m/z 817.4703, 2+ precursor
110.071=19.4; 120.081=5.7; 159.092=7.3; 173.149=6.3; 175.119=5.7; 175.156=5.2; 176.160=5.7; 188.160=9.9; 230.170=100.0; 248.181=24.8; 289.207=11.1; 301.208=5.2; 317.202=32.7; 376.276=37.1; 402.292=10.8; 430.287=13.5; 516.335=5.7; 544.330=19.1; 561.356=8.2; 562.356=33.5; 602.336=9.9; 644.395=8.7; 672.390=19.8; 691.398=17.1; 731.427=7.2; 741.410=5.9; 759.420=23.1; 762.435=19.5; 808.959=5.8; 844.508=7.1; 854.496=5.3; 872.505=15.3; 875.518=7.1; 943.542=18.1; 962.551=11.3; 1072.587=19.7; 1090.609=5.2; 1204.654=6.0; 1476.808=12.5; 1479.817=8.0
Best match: [+229.1629]-SLNQSLAEWK[+229.1629] (confidence 0.99)
Calculated monoisotopic mass: 1632.9241 Da
Share of listed intensity explained: 79%
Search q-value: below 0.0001
Species: Homo sapiens
Precursor neutral mass: 1632.926 Da
Fragment assignments: 376.276 -> y1 +K[+229.1629], 562.356 -> y2 +W, 691.398 -> y3 +E, 762.435 -> y4 +A, 875.518 -> y5 +L, 962.551 -> y6 +S, 1090.609 -> y7 +Q, 1204.654 -> y8 +N, 317.202 -> b1 +[+229.1629]-S, 430.287 -> b2 +L, 544.330 -> b3 +N, 672.390 -> b4 +Q, 759.420 -> b5 +S, 872.505 -> b6 +L, 943.542 -> b7 +A, 1072.587 -> b8 +E, 741.410 -> b5-H2O, 854.496 -> b6-H2O, 289.207 -> a1, 402.292 -> a2, 516.335 -> a3, 644.395 -> a4, 731.427 -> a5, 844.508 -> a6, 808.959 -> p-NH3^2, 159.092 -> imm W, 230.170 -> tag ion

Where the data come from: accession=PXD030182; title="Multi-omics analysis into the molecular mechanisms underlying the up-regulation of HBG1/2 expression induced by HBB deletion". Species sampled: Homo sapiens. The digesting enzyme was trypsin. How were the spectra acquired? On LTQ Orbitrap, using HCD.